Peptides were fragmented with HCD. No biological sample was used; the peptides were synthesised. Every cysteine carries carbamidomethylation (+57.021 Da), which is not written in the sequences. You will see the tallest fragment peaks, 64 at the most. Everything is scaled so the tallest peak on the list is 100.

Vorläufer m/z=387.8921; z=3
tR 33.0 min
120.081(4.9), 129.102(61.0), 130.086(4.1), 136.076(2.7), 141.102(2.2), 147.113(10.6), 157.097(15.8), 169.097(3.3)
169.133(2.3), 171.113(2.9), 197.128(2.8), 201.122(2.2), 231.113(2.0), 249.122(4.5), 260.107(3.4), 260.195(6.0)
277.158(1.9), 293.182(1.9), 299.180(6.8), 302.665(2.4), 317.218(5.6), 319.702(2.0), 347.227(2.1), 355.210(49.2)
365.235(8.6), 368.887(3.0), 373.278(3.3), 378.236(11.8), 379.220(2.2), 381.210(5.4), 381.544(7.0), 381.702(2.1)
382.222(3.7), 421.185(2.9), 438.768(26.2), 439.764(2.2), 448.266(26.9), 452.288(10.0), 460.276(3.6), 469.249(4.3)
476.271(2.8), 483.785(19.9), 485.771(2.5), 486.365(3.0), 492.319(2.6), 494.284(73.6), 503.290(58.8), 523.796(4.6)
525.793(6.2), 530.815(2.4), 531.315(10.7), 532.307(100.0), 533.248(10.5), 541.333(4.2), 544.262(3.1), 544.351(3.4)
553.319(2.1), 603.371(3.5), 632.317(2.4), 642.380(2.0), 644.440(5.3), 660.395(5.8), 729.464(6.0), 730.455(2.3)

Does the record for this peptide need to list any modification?
No, none to report.

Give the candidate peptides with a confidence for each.
GVEFGKNLGLK
Posterior probability: 0.99

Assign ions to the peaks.
120.08 (imm. F); 129.10 (a2); 130.09 (y1-NH3); 147.11 (y1); 157.10 (b2); 171.11 (internal LG); 260.20 (y2); 317.22 (y3); 365.24 (y7^2); 368.89 (y10^3); 438.77 (y8^2); 494.28 (y9-H2O^2); 503.29 (y9^2); 544.35 (y5); 729.46 (y7)